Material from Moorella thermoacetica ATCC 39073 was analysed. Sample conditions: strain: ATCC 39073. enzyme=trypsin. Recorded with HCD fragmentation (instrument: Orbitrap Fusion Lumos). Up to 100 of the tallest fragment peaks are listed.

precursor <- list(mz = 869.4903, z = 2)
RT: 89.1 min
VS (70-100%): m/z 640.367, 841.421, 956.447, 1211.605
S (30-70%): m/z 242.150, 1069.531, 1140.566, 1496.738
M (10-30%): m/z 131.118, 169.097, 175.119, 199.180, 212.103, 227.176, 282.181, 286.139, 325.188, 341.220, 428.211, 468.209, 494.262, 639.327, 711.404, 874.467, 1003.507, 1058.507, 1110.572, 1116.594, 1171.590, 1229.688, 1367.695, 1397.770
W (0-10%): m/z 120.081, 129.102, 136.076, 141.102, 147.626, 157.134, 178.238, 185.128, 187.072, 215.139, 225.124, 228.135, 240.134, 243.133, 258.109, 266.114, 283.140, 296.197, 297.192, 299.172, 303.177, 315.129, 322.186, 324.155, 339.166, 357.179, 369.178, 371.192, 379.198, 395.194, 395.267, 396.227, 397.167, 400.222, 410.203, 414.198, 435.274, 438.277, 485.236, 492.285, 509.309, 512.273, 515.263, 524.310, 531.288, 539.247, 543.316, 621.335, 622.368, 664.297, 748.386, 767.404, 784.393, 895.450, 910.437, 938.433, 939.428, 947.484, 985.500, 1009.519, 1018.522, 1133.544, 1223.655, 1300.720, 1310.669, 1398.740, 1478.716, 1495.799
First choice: LLNPALLEYAPPEAVK (99%)
Mods: none; Chemical formula: C82H132N18O23; Bonds covered: 10 of 15; Precursor neutral mass: 1736.966 Da; Order taken from the database: P12-K16
Peak assignments: y5 543.32, y6 640.37, y7 711.40, y8 874.47, y9 1003.51, y10 1116.59, y11 1229.69, y12 1300.72, y13 1397.77, b2 227.18, b3 341.22, b4 438.28, b5 509.31, y1-H2O 129.10, y9-H2O 985.50, b5-NH3 492.29, a2 199.18, internal-PAL 282.18, internal-NPA 283.14, internal-PPE 324.16, internal-LNP 325.19, internal-APPE 395.19, internal-PALL 395.27, internal-LNPA 396.23, internal-PPEAV 494.26, internal-PALLE 524.31, Y immonium 136.08
Probable second peptide in the scan: ALGSGFIISSDGYILTNQHVVEGAR [z=3] - y1 175.12, b2 185.13, b3 242.15, y3 303.18, y5 531.29, y9 1009.52, y10 1110.57, y11 1223.66